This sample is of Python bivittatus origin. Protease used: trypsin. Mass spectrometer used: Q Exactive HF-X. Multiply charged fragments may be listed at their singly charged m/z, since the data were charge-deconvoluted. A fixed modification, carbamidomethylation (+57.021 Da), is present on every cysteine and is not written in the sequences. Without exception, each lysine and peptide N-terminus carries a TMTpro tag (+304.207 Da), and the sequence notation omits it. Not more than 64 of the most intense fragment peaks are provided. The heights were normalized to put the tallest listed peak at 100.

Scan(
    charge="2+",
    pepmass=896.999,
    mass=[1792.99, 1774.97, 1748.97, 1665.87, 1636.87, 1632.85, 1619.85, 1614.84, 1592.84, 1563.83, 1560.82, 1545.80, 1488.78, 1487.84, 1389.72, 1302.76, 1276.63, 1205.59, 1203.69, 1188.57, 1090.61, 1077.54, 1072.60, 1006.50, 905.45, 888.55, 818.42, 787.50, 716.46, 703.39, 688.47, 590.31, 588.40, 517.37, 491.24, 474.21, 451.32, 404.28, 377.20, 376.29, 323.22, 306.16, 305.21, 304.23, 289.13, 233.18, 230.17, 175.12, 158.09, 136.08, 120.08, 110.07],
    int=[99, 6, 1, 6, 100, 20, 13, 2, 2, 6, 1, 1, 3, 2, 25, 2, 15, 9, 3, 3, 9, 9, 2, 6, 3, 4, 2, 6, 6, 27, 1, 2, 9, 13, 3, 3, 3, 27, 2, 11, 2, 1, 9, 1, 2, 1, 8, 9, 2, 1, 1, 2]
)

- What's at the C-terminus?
  Arginine (R).

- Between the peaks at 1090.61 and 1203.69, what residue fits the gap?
  The gap is 113.08, which matches leucine or isoleucine (L/I), residue mass 113.08.

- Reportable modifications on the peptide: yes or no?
  No, nothing to report.

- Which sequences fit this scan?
  VLAQATSDLVNAMR (confident)

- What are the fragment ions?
    158.09 y1-NH3
  175.12 y1
  289.13 y2-NH3
  305.21 cleaved tag
  306.16 y2
  376.29 a1
  377.20 y3
  404.28 b1
  474.21 y4-NH3
  491.24 y4
  517.37 b2
  588.40 b3
  590.31 y5
  688.47 a4
  703.39 y6
  716.46 b4
  787.50 b5
  818.42 y7
  888.55 b6
  905.45 y8
  1006.50 y9
  1072.60 b8-H2O
  1077.54 y10
  1090.61 b8
  1188.57 y11-NH3
  1203.69 b9
  1205.59 y11
  1276.63 y12
  1302.76 b10
  1389.72 y13
  1487.84 b12
  1792.99 prec

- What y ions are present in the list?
  y1, y2, y3, y4, y5, y6, y7, y8, y9, y10, y11, y12 and y13.

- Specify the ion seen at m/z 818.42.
  m/z 818.42: y7, the last 7 residues (DLVNAMR), charge 1+.